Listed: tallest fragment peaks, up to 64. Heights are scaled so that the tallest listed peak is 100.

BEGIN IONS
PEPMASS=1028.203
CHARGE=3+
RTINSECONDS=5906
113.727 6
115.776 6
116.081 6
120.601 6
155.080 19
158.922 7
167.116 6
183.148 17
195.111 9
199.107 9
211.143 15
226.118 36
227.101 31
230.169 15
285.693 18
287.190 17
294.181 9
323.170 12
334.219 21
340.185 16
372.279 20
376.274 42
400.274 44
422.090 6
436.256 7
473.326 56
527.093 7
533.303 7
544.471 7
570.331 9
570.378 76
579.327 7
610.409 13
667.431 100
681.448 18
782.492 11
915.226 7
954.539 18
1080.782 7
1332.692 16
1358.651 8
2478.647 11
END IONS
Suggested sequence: [+229.1629]-GIPLATGDT[+79.9663]S[+79.9663]PEPELLPGAPLPPPK[+229.1629] - probable, 90%
Modifications: a TMT 6/10/11-plex tag on the N-terminus, phosphorylation on T9, phosphorylation on S10 and a TMT 6/10/11-plex tag on K25; Monoisotopic mass: 3081.5846 Da; Explained intensity: 84%; Cleavages seen: 10 of 24; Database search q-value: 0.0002
Peak annotations: internal PG 155.080, internal PP-CO 167.116, internal IP-CO 183.148, internal PP 195.111, internal PE-CO 199.107, internal IP 211.143, internal PGA 226.118, internal PE 227.101, intact tag 230.169, y3²⁺ 285.693, b1 287.190, internal PGAP 323.170, y4²⁺ 334.219, internal PEL 340.185, a2 372.279, y1 376.274, b2 400.274, internal PGAPL 436.256, y2 473.326, internal PGAPLP 533.303, y3 570.378, b4 610.409, y4 667.431, b5 681.448, b6 782.492, b8 954.539

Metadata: This sample is of Homo sapiens origin. Recorded for this sample: strain: HuCCT1; material: biliary tract cancer cells; extract: IMAC phosphopeptide enrichment. Proteins were digested with trypsin. The peptides were measured on Q Exactive.